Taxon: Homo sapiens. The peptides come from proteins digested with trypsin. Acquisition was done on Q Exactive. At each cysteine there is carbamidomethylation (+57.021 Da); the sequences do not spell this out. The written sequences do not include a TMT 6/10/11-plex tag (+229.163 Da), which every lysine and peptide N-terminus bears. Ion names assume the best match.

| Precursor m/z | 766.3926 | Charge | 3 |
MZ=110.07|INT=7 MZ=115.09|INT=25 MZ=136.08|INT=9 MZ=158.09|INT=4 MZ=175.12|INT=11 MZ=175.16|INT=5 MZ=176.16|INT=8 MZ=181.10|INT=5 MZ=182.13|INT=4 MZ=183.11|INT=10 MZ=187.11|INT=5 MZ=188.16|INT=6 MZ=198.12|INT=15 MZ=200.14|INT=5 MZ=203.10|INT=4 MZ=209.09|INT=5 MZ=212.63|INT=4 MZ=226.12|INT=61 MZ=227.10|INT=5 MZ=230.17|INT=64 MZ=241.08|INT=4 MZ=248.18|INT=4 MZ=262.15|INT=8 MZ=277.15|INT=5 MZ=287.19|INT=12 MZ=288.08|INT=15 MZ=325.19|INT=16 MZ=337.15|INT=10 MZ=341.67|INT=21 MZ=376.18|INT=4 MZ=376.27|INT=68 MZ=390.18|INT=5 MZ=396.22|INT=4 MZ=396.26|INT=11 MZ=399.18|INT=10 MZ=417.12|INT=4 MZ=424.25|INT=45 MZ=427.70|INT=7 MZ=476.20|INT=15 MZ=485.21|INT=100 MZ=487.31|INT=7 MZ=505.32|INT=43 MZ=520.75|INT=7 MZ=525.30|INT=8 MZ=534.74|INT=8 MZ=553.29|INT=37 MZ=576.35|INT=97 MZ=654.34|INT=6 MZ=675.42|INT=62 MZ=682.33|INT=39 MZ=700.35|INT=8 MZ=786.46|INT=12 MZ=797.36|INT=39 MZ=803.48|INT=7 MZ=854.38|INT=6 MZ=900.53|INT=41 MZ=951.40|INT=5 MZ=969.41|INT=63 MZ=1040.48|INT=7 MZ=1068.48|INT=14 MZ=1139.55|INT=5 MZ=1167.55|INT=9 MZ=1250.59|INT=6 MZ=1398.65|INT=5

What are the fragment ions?
485.21 -> b(7)^2+, 576.35 -> y(3), 376.27 -> y(1), 230.17 -> intact tag, 969.41 -> b(7), 675.42 -> y(4), 226.12 -> internal PQ, 424.25 -> b(2), 505.32 -> y(2), 900.53 -> y(6), 797.36 -> b(5), 682.33 -> b(4), 553.29 -> b(3), 341.67 -> b(4)^2+, 325.19 -> internal PQV, 476.20 -> b(7)-H2O^2+, 198.12 -> internal PQ-CO, 288.08 -> internal N(deam)GD, 1068.48 -> b(8), 287.19 -> b(1), 786.46 -> y(5)-NH3, 396.26 -> a(2), 399.18 -> b(5)^2+, 1167.55 -> b(9), 525.30 -> a(3), 534.74 -> b(8)^2+, 1040.48 -> a(8), 803.48 -> y(5), 487.31 -> y(2)-H2O, 427.70 -> b(6)^2+, 110.07 -> immonium H, 1250.59 -> b(10)-H2O, 654.34 -> a(4), 854.38 -> b(6), 209.09 -> internal EP-H2O, 1139.55 -> a(9), 227.10 -> internal EP, 390.18 -> b(5)-H2O^2+, 951.40 -> b(7)-H2O, 277.15 -> b(3)^2+, 212.63 -> b(2)^2+, 417.12 -> internal EN(deam)GD, 396.22 -> internal PQVA

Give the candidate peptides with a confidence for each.
GHEEN(deam)GDVVTEPQVAEK, probability 0.99

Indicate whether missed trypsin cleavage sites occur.
It has none.

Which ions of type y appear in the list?
y1, y2, y3, y4, y5 and y6.